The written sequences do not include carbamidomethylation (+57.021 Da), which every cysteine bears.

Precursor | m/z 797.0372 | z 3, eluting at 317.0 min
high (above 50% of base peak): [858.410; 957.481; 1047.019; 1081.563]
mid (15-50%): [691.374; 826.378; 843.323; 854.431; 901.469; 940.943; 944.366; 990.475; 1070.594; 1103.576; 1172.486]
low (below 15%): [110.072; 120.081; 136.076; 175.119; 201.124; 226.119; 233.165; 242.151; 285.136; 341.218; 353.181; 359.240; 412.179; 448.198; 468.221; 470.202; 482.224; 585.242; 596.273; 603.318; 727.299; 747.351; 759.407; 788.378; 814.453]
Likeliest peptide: FHYPELAVLFDLTEEDCYK
Confidence: very likely, 90%
Precursor error: -3.6 ppm
From protein: Uncharacterized protein (BN1205_024160, B6KJK9)
Location: 203-221
Precursor neutral mass: 2388.090 Da
Peak identities: imm. H 110.072 | imm. F 120.081 | imm. Y 136.076 | b_2 285.136 | b_3 448.198 | y_3 470.202 | y_4 585.242 | y_6 843.323 | b_7 858.410 | y_7 944.366 | b_8 957.481 | y_9 1172.486

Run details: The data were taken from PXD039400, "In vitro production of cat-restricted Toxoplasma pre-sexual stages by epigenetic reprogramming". The study covers Homo sapiens and Toxoplasma gondii RH. The sample: strain: RH AP2XII-1 mAID / AP2XI-2 mAID; material: infected human foreskin fibroblast cells; genotype: AP2XII-1 and AP2XI-2 conditional double knockdown (auxin-inducible degron); treatment: indole-3-acetic acid (AP2 depletion); time: 48 h; medium: DMEM with 10% fetal bovine serum. The digesting enzyme was trypsin. Data were collected on Q Exactive HF.